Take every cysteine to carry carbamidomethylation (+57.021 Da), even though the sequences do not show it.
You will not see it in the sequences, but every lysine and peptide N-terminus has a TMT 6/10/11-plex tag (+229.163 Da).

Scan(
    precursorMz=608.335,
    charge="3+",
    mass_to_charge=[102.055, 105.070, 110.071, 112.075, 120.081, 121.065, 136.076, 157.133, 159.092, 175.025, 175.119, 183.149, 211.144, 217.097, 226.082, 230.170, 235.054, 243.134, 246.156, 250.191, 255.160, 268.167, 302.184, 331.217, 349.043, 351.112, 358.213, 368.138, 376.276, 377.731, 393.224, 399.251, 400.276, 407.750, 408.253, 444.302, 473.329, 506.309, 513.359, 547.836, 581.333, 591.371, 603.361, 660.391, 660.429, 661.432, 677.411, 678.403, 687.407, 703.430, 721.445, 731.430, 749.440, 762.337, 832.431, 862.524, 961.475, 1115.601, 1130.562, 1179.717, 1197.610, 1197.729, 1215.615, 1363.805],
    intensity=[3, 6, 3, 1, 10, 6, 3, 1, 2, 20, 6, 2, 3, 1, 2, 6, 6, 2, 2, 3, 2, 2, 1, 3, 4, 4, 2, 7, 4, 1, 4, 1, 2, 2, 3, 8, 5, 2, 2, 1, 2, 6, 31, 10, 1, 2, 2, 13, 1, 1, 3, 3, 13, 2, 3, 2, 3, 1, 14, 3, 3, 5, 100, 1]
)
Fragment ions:
ion	m/z
Imm-E	102.055
Imm-F	120.081
y1	175.119
PL-CO internal	183.149
PL internal	211.144
intact tag	230.170
LE internal	243.134
y2	246.156
y5^2	302.184
b1	331.217
PLF internal	358.213
y3	393.224
b2	444.302
y4	506.309
b3	591.371
y5	603.361
b4-H2O	660.391
b4	678.403
a5	721.445
b5-H2O	731.430
b5	749.440
y7	832.431
b6	862.524
y8	961.475
Likeliest peptide: TIFSALENDPLFAR
Chance of being right: 99%
Mods: only the fixed ones
Chemical formula: C81[13C]4H132N19[15N]O24
Monoisotopic mass: 1821.9828 Da
Bonds covered: 12 of 13
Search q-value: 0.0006
Source protein: Peroxisomal acyl-coenzyme A oxidase 3 (ACOX3, O15254)
Taxon: Homo sapiens
Measured neutral mass: 1821.983 Da
Order taken from the database: N8-D9

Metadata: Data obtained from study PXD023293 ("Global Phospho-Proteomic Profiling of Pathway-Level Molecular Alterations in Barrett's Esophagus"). The sample was taken from Homo sapiens. Sample details: material: esophageal biopsy; multiplexed: Barrett's esophagus, paired adjacent normal and non-Barrett's control biopsies. Proteins were cut into peptides with trypsin. The measurements were made on Q Exactive HF-X. Fragment peaks have been charge-reduced to 1+ wherever their charge could be determined.